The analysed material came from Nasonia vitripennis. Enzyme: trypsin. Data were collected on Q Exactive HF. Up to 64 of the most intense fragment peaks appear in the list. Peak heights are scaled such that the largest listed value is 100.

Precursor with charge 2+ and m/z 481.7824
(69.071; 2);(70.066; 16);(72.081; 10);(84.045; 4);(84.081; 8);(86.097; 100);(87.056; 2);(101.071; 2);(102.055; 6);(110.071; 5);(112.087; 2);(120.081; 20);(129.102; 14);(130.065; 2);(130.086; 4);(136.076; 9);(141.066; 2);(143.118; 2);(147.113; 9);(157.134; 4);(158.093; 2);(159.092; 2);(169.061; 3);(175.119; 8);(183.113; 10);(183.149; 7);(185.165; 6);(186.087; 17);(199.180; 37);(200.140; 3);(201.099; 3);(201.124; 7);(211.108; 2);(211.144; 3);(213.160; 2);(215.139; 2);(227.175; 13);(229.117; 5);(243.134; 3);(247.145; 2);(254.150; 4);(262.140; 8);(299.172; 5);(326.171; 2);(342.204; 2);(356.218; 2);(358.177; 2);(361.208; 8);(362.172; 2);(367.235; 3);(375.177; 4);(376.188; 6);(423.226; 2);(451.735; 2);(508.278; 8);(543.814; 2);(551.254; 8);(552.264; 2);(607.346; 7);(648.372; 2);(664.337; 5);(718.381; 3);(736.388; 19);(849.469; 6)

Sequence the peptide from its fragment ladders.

Neutral mass 961.550 Da (precursor m/z 481.7824, 2+).

y series, read from the C-terminus, beginning at water plus a proton (19.018):
y1 147.113: +128.095 = K
y2 262.140: +115.027 = D
y3 361.208: +99.068 = V
y4 508.278: +147.070 = F
y5 607.346: +99.068 = V
y6 736.388: +129.042 = E
y7 849.469: +113.081 = L/I
From the final y ion to the full peptide (MH+): 113.09 = L/I

b-ion series, N-terminus onward, starting at 1.007 (a proton):
b2 227.175: +226.168 = possibly L/I + L/I
b3 356.218: +129.043 = E

The peptide matched here is ILEVFVDK; its mass is calculated as 961.548 Da. These steps cannot tell L from I.

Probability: 99%
Peak labels:
147.113 y1
262.140 y2
361.208 y3
508.278 y4
607.346 y5
736.388 y6
849.469 y7
227.175 b2
356.218 b3
129.102 y1-H2O
130.086 y1-NH3
718.381 y6-H2O
199.180 a2
201.124 EV-CO internal
211.108 EV-H2O internal
215.139 LE-CO internal
229.117 EV internal
243.134 LE internal
247.145 VF internal
342.204 LEV internal
358.177 EVF-H2O internal
362.172 FVD internal
376.188 EVF internal
72.081 imm(V)
84.045 imm(E-H2O)
84.081 imm(K-NH3)
86.097 imm(L/I)
102.055 imm(E)
120.081 imm(F)